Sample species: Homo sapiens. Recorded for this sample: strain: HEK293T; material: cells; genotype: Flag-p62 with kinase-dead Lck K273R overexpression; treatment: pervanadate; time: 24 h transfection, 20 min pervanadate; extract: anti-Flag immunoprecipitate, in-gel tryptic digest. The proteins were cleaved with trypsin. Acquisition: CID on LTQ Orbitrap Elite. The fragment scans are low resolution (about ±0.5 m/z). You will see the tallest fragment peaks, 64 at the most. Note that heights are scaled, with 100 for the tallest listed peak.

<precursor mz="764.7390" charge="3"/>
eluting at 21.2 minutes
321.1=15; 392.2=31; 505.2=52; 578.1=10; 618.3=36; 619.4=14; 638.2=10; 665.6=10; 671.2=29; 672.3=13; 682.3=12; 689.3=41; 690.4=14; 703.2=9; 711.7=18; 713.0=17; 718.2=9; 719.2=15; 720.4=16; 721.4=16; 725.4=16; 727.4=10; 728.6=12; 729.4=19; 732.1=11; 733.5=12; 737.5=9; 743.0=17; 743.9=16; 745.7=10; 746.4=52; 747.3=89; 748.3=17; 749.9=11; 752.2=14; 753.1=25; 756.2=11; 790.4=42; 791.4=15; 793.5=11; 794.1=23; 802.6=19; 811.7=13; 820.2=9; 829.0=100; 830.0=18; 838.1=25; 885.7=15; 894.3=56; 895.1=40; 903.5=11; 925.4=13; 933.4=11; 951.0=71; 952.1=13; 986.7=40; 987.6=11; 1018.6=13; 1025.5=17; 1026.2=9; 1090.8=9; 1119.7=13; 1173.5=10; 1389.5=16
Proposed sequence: LESLDISNTSITDITALLAC[Propionamide]K
Match confidence: favoured, 75%
Measured neutral mass: 2291.195 Da
Peak labels: {"321.1": "y2", "392.2": "y3", "505.2": "y4", "618.3": "y5", "619.4": "y5 M+1", "689.3": "y6", "690.4": "y6 M+1", "743.0": "b14-H2O^2", "752.2": "b14^2", "790.4": "y7", "791.4": "y7 M+1", "793.5": "b15-H2O^2", "802.6": "b15^2 or y15-H2O^2", "811.7": "y15^2", "829.0": "b16-H2O^2", "838.1": "b16^2", "894.3": "b17^2", "903.5": "y8", "925.4": "y17^2", "951.0": "b18^2", "986.7": "b19^2", "1018.6": "y9", "1025.5": "y19^2", "1119.7": "y10", "1173.5": "b11"}